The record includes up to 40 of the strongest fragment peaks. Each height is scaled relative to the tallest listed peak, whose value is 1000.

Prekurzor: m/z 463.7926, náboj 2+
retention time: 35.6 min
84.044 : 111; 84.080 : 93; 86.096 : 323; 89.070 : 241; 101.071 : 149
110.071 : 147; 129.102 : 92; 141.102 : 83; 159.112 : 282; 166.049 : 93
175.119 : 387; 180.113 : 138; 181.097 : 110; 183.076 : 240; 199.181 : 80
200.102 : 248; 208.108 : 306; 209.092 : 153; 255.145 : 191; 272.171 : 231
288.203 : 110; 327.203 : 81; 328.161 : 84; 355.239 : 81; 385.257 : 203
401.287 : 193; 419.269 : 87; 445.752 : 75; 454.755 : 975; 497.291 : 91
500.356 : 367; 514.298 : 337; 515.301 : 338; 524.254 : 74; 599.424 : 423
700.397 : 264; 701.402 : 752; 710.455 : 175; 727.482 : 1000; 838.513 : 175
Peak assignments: y1 175.119, y2 288.203, y3 401.287, y4 500.356, y5 599.424, y6 727.482, b2 200.102, b3 328.161, y6-NH3 710.455, y7-NH3 838.513, b2-NH3 183.076, QVV internal 327.203, imm(Q-NH3) 84.044, imm(L/I) 86.096, imm(Q) 101.071
Match: AQQVVILR (confidence 99%)
Modified residues: none
Theoretical neutral mass: 925.5709 Da
Matched intensity: 42%
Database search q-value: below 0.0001
Protein match: Transcription elongation factor SPT6 (SPT6, S8ESH5)
Position in protein: 2004-2011
Precursor neutral mass: 925.571 Da
Residues whose order the peaks leave open: A1-Q2

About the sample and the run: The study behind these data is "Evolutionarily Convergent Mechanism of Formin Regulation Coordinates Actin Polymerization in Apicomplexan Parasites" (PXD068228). Source organism: Toxoplasma gondii ME49. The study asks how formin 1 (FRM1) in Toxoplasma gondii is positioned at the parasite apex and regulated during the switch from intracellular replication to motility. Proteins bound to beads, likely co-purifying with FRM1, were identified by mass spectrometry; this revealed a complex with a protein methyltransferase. Recorded for this sample: strain: ME49; extract: in-gel tryptic digest. enzyme=trypsin. Source instrument: Orbitrap Eclipse.